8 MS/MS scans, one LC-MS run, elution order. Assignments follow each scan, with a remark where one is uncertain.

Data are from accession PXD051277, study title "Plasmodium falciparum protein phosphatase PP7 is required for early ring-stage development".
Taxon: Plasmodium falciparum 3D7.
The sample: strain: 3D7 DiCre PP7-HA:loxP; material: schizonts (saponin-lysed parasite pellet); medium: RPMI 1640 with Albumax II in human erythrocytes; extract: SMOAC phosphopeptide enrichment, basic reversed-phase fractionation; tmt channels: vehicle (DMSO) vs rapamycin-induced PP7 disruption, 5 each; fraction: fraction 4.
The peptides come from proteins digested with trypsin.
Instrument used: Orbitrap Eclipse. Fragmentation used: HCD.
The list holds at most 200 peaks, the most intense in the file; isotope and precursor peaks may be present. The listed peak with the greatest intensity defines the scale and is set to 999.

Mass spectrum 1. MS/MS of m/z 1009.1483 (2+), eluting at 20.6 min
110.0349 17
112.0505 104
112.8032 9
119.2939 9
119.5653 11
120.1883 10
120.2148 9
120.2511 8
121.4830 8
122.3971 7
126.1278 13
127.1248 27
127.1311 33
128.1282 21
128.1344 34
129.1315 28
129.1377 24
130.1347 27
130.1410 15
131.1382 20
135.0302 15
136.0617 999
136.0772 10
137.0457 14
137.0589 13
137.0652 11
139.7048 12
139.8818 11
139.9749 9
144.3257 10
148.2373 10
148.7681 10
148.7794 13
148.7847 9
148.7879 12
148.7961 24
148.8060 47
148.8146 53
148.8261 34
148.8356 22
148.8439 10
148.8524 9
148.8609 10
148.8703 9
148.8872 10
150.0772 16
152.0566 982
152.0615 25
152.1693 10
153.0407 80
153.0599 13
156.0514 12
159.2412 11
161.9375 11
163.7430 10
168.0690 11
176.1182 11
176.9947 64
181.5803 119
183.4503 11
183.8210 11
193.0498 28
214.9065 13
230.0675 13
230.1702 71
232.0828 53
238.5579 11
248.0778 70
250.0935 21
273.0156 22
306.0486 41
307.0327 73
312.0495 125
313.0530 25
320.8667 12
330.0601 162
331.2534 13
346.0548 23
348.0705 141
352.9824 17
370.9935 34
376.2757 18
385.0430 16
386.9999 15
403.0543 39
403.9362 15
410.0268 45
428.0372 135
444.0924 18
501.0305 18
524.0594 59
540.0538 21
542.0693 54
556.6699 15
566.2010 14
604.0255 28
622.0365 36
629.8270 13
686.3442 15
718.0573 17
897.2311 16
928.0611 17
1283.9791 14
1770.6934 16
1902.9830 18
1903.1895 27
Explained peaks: nothing assigned
First choice: no peptide assigned

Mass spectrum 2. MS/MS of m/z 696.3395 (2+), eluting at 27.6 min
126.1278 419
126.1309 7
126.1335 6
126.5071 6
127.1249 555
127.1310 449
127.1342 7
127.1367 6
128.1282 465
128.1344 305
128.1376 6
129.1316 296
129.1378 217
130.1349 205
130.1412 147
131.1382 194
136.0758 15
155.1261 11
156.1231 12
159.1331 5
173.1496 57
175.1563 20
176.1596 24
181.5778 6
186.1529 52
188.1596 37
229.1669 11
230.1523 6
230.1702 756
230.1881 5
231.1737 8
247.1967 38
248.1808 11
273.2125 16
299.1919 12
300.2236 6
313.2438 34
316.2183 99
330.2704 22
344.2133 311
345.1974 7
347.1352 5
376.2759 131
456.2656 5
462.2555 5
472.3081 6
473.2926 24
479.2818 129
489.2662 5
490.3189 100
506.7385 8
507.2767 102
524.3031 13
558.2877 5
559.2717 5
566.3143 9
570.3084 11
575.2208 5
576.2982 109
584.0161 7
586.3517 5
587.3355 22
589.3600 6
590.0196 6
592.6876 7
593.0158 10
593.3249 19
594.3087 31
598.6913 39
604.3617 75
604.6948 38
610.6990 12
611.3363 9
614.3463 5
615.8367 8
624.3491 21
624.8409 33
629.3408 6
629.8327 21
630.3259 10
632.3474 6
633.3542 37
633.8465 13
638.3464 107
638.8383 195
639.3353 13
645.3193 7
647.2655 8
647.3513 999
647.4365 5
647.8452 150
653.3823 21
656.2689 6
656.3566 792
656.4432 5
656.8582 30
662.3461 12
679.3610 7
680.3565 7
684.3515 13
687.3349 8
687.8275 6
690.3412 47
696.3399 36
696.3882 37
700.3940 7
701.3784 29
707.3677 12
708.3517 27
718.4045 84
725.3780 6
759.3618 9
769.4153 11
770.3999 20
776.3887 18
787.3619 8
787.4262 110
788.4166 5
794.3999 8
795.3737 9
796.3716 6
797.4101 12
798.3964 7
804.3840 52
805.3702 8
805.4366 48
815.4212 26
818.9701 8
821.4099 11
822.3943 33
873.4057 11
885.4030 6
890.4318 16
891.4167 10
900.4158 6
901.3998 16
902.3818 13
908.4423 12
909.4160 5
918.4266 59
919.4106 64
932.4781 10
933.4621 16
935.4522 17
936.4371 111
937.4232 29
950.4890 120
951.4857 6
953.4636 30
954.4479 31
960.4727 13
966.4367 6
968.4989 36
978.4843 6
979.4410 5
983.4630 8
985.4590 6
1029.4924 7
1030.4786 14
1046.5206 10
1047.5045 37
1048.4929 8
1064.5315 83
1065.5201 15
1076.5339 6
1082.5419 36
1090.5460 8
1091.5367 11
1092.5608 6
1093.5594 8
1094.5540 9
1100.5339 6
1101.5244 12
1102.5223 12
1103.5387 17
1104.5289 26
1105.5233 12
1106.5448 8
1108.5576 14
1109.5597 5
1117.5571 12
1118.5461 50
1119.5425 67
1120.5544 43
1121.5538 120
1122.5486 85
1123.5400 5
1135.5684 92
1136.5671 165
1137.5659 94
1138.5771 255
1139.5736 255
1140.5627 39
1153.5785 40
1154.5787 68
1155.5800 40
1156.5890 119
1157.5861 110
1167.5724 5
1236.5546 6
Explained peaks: 376.2759 [y1 +K[TMT6plex]] | 490.3189 [y2 +N] | 604.3617 [y3 +N] | 718.4045 [y4 +N] | 885.4030 [y5 +S[Phospho]] | 344.2133 [b1 +[TMT6plex]-N] | 507.2767 [b2 +Y] | 472.3081 [y2-H2O] | 473.2926 [y2-NH3] | 586.3517 [y3-H2O] | 587.3355 [y3-NH3] | 700.3940 [y4-H2O] | 701.3784 [y4-NH3] | 787.4262 [y5-H3PO4] | 950.4890 [y6-H3PO4] | 489.2662 [b2-H2O] | 576.2982 [b3-H3PO4] | 656.2689 [b3-H2O] | 690.3412 [b4-H3PO4] | 804.3840 [b5-H3PO4] | 918.4266 [b6-H3PO4] | 316.2183 [a1] | 479.2818 [a2] | 647.3513 [p-H3PO4++] | 687.3349 [p-H2O++] | 687.8275 [p-NH3++] | 696.3399 [p++] | 136.0758 [imm(Y)] | 230.1702 [intact tag] | 126.1278 [reporter ion] | 126.1309 [reporter ion] | 126.1335 [reporter ion] | 127.1249 [reporter ion] | 127.1310 [reporter ion] | 127.1342 [reporter ion] | 127.1367 [reporter ion] | 128.1282 [reporter ion] | 128.1344 [reporter ion] | 128.1376 [reporter ion] | 129.1316 [reporter ion] | 129.1378 [reporter ion] | 130.1349 [reporter ion] | 130.1412 [reporter ion] | 131.1382 [reporter ion] | 231.1737 [intact tag M+1] | 951.4857 [y6-H3PO4 M+1]
First choice: [TMT6plex]-NYS[Phospho]NNNK[TMT6plex], 95%
Modifications: a TMT 6/10/11-plex tag on the N-terminus, phosphorylation on S3 and a TMT 6/10/11-plex tag on K7
Monoisotopic mass: 1390.6648 Da
Protein match: Serine esterase, putative (PF3D7_1116100, C6S3F2)
Taxon: Plasmodium falciparum

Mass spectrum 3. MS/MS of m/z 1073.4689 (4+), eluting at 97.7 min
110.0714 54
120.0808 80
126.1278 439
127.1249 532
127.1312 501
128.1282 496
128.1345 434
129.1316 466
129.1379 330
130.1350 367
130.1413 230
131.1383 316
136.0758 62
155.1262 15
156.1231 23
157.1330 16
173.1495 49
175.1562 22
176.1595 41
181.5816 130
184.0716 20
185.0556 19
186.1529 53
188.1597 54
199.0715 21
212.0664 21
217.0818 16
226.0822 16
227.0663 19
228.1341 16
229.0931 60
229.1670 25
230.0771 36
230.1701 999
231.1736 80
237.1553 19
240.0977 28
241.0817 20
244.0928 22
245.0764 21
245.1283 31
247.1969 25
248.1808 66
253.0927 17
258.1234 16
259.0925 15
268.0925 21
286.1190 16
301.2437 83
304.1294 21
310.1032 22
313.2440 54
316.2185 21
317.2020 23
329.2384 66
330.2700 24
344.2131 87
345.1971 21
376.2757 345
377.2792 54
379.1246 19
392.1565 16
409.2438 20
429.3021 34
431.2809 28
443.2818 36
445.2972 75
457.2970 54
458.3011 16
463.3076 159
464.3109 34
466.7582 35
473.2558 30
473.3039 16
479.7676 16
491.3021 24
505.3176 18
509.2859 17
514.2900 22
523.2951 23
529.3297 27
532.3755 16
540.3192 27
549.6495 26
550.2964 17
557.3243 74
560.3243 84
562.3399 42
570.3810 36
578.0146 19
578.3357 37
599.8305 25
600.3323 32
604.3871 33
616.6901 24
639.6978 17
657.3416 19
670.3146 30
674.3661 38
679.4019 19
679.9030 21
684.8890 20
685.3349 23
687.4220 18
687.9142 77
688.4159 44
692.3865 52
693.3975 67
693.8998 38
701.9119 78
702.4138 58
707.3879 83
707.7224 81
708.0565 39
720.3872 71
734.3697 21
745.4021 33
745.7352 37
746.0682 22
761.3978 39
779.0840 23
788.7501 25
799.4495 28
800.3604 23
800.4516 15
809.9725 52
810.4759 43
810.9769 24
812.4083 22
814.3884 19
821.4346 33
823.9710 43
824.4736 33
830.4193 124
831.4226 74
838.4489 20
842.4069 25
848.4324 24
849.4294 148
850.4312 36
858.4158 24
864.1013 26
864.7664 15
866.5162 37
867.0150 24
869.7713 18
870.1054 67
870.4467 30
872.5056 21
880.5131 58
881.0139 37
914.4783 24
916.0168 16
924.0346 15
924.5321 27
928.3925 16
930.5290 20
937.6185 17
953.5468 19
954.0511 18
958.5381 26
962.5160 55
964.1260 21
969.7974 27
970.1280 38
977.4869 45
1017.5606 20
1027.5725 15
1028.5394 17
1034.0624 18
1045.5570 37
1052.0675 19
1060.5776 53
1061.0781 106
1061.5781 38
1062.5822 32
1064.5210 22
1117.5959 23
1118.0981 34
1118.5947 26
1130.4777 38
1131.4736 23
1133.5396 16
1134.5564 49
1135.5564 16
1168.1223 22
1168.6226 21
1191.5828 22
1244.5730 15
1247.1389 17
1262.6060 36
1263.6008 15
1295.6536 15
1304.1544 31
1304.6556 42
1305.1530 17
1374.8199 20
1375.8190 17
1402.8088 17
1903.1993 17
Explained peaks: nothing assigned
First choice: unknown

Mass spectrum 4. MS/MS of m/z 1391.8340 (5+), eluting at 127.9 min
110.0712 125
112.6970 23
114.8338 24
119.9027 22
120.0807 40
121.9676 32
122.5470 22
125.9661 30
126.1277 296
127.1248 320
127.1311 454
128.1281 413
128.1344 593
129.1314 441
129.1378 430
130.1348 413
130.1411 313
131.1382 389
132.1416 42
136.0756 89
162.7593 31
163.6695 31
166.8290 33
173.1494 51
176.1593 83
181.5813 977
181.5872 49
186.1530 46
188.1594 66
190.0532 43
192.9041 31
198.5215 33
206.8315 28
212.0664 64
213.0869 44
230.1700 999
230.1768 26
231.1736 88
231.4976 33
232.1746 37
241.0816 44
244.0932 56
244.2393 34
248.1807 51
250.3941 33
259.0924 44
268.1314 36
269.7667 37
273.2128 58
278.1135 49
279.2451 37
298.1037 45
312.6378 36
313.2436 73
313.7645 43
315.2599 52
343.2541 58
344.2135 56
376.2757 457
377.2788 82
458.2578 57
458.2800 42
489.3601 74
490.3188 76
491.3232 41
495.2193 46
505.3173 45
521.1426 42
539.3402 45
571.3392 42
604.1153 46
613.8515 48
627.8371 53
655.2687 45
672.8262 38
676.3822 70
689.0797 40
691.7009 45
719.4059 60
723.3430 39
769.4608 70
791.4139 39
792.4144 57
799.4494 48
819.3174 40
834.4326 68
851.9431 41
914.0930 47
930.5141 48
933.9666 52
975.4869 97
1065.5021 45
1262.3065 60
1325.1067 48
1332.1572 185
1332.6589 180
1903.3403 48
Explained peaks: nothing assigned
First choice: none found

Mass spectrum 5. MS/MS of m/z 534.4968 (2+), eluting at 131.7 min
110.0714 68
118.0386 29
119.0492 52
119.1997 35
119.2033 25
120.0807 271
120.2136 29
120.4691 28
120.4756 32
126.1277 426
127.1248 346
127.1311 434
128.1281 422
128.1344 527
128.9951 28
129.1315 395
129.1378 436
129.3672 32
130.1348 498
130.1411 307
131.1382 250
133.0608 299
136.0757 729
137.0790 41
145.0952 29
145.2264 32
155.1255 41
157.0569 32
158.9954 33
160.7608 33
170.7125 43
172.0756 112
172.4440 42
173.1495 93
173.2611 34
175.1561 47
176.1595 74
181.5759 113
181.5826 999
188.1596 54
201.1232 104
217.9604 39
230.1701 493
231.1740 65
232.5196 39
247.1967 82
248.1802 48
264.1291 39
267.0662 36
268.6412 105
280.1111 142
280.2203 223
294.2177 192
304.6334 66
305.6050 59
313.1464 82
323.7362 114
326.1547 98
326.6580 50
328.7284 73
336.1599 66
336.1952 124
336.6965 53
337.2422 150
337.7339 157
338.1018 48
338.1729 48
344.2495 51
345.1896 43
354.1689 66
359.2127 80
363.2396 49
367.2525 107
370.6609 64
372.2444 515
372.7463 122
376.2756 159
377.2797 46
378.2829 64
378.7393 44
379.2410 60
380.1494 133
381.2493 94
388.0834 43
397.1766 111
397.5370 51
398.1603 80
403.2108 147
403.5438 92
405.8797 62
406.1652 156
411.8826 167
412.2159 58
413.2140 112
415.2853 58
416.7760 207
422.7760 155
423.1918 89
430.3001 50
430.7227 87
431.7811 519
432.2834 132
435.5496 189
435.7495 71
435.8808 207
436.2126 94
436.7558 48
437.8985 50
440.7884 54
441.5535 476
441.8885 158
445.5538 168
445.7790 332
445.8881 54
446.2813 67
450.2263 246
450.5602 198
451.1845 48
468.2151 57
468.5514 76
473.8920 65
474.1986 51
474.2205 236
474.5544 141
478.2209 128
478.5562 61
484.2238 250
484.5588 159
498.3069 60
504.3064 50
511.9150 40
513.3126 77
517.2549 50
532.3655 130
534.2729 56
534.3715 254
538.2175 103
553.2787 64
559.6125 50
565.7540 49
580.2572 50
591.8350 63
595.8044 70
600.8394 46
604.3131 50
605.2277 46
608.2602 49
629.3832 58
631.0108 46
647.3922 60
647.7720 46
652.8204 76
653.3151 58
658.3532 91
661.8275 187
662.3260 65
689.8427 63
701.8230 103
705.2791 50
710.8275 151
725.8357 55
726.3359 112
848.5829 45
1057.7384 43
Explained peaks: nothing assigned
First choice: unidentified

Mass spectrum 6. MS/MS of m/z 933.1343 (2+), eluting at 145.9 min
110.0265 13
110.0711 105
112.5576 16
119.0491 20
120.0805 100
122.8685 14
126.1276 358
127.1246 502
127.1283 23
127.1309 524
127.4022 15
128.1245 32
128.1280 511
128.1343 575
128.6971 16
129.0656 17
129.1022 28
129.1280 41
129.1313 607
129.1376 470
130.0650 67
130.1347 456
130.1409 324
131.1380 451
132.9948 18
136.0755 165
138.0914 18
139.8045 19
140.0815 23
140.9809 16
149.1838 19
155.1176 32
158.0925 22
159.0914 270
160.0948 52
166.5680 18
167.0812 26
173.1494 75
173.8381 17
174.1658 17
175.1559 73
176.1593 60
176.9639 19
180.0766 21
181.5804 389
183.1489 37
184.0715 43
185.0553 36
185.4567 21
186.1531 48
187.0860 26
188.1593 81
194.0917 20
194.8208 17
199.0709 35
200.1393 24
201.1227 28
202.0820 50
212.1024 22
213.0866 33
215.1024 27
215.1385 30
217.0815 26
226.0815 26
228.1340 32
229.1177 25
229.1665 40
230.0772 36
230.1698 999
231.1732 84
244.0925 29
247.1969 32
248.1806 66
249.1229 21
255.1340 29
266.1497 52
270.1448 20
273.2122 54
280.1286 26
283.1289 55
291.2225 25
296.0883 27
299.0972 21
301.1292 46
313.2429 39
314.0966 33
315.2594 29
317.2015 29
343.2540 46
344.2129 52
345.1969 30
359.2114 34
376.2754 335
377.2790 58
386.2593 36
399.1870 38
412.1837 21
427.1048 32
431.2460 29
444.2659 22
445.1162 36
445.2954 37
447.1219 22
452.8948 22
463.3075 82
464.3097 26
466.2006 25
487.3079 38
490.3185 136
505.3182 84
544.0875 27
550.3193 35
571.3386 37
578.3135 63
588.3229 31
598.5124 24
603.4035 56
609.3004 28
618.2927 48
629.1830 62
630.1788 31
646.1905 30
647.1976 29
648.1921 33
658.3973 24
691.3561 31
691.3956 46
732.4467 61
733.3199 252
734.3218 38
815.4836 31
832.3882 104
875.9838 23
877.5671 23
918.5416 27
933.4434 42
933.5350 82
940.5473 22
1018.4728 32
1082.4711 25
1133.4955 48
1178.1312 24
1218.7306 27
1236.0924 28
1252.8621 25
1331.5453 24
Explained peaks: nothing assigned
First choice: no reliable match

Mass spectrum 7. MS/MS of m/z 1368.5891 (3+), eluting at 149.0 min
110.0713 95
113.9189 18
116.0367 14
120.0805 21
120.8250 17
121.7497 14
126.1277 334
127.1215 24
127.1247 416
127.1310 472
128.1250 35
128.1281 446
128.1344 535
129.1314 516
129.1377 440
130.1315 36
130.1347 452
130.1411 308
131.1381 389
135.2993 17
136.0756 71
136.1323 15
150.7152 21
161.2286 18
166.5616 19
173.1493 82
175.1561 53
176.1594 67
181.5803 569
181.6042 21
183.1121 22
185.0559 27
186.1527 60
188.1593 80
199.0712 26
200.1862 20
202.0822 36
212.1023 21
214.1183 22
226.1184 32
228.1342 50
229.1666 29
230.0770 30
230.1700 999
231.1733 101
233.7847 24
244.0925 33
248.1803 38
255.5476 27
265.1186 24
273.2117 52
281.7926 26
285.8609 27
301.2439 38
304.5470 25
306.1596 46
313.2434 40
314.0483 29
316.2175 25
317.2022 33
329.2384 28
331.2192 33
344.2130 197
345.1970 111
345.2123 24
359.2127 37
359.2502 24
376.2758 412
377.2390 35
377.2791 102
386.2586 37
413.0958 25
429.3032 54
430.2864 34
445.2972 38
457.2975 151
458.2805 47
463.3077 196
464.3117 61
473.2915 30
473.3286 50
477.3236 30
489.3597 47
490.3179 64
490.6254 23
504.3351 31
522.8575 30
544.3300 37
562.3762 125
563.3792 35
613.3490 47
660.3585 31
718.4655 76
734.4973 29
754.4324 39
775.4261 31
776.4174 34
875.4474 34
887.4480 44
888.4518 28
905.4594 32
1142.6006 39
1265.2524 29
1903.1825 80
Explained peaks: nothing assigned
First choice: no confident match

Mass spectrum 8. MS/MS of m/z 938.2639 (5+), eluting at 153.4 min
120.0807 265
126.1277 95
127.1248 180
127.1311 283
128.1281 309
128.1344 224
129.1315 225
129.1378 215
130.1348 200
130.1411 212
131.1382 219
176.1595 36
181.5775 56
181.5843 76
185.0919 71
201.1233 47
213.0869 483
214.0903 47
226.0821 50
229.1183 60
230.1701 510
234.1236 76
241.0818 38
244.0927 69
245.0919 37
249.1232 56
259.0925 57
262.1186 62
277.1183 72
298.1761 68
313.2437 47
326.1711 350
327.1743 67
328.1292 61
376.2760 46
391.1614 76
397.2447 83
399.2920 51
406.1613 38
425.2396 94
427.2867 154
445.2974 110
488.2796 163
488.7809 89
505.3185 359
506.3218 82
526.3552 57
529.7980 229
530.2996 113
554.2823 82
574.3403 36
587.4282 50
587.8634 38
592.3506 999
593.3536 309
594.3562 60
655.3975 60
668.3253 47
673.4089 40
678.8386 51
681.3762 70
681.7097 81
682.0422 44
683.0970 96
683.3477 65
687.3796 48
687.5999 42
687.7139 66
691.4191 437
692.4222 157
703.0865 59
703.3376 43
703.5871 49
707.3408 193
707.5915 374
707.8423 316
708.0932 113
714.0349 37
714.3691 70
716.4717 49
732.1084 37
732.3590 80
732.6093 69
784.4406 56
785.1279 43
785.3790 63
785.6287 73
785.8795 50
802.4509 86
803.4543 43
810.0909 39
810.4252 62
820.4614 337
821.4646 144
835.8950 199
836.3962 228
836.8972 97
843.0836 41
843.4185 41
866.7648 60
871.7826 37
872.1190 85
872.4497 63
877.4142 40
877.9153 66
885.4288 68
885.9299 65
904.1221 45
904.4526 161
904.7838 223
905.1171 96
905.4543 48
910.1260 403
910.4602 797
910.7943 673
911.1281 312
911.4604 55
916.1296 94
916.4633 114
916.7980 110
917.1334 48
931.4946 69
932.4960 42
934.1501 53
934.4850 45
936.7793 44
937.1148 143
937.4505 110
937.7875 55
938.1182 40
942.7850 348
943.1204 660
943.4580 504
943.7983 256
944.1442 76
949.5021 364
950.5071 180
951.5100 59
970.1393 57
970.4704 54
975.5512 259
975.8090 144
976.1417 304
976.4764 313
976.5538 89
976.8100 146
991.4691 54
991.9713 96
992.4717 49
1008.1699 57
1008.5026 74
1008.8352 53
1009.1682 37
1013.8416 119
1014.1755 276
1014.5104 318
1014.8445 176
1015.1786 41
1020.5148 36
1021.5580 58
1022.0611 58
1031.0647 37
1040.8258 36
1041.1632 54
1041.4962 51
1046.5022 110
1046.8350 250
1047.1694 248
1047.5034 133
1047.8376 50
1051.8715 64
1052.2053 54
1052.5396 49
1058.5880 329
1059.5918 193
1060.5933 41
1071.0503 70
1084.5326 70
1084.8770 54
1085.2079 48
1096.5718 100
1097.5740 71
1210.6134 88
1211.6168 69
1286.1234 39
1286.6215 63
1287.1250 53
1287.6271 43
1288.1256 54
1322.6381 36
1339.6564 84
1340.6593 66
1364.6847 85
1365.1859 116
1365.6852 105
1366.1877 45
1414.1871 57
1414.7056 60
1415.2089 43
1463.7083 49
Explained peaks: nothing assigned
First choice: none found